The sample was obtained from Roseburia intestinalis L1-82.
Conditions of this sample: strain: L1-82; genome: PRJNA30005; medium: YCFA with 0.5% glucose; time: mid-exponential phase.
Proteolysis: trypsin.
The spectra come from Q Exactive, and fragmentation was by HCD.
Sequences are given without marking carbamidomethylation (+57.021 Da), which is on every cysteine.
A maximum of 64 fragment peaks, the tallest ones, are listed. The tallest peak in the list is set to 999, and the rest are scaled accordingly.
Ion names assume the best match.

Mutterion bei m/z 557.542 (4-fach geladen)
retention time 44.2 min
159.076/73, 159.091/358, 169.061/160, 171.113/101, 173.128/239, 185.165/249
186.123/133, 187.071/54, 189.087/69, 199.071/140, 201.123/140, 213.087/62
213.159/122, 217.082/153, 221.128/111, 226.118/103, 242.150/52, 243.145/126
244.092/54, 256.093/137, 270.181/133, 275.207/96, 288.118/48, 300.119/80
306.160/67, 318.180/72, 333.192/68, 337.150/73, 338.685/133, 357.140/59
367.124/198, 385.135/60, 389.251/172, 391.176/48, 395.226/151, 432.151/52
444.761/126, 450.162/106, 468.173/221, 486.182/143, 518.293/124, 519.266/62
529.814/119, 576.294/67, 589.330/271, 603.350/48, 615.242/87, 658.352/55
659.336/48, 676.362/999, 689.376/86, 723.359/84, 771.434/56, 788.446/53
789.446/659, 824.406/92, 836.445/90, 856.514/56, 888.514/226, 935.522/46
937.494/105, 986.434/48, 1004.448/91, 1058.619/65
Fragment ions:
275.207 → y2+ +KK
389.251 → y3+ +N
518.293 → y4+ +E
589.330 → y5+ +A
676.362 → y6+ +S
338.685 → y6++
789.446 → y7+ +L
395.226 → y7++
888.514 → y8+ +V
444.761 → y8++
1058.619 → y10+ +GI
529.814 → y10++
603.350 → y11++ +F
187.071 → b2+ +EG
658.352 → y6-H2O+
659.336 → y6-NH3+
771.434 → y7-H2O+
169.061 → b2-H2O+
256.093 → b3-H2O+
385.135 → b4-H2O+
486.182 → b5-H2O+
1004.448 → b9-H2O+
159.076 → a2+
171.113 → GI internal
173.128 → LS-CO internal
185.165 → IV-CO internal
186.123 → GK internal
189.087 → SE-CO internal
199.071 → SE-H2O internal
201.123 → LS internal
213.159 → IV internal
217.082 → SE internal
243.145 → NK internal
244.092 → EN internal
270.181 → GIV internal
288.118 → SAE internal
318.180 → FGI internal
333.192 → FGK internal
391.176 → WFG internal
159.091 → immonium W
Likeliest peptide: EGSETFGKWFGIVLSAENKK, 0.99
Modifications: none | Formula: C102H155N25O31 | Monoisotopic mass: 2226.1321 Da | Explained intensity: 75% | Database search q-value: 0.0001 | Taxon: Roseburia intestinalis